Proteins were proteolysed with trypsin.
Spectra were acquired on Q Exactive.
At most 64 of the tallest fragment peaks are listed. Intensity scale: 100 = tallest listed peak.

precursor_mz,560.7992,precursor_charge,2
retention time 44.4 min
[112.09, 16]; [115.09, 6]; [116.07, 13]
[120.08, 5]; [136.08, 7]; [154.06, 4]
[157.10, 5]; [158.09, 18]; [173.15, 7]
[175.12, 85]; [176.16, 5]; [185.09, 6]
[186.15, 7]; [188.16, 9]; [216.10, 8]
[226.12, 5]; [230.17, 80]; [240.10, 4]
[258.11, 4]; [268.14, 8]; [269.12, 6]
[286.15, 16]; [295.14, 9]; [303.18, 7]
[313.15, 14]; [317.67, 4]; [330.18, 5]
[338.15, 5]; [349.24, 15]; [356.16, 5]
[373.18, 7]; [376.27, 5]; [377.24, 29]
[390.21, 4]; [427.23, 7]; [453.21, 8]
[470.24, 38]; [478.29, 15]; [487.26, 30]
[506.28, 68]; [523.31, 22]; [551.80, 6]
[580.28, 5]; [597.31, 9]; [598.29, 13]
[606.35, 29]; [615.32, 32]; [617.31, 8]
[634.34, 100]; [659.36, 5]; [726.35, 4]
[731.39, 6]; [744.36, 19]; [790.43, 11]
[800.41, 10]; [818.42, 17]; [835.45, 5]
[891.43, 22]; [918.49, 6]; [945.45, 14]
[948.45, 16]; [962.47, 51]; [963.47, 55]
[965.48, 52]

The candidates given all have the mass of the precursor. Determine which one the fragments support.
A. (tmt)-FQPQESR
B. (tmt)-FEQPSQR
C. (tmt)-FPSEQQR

Option B.

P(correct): 99%
Assignments: 112.09 is imm R-NH3 | 120.08 is imm F | 157.10 is int. PS-CO | 158.09 is y1-NH3 | 175.12 is y1 | 185.09 is int. PS | 216.10 is int. SQ | 226.12 is int. QP | 230.17 is tag ion | 240.10 is int. EQ-H2O | 258.11 is int. EQ | 286.15 is y2-NH3 | 295.14 is int. QPS-H2O | 303.18 is y2 | 313.15 is int. QPS | 349.24 is a1 | 373.18 is y3-NH3 | 377.24 is b1 | 390.21 is y3 | 470.24 is y4-NH3 | 478.29 is a2 | 487.26 is y4 | 506.28 is b2 | 551.80 is p-H2O^2 | 597.31 is y5-H2O | 598.29 is y5-NH3 | 606.35 is a3 | 615.32 is y5 | 617.31 is b3-NH3 | 634.34 is b3 | 726.35 is y6-H2O | 731.39 is b4 | 744.36 is y6 | 790.43 is a5 | 800.41 is b5-H2O | 818.42 is b5